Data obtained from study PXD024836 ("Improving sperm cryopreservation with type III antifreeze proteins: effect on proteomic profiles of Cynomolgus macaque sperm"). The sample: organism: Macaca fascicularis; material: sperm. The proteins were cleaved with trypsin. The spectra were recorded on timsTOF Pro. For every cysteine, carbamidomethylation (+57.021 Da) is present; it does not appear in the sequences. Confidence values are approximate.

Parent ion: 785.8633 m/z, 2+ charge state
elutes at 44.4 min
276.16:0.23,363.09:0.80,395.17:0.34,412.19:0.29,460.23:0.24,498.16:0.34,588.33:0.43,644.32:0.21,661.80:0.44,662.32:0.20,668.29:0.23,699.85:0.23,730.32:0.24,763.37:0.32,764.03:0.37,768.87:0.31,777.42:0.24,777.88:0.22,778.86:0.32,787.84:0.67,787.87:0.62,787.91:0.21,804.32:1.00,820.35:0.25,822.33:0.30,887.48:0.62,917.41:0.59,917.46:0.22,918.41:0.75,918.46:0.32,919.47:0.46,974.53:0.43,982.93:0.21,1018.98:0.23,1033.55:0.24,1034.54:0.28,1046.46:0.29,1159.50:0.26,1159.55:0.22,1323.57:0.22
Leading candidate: unknown
Measured neutral mass: 1569.712 Da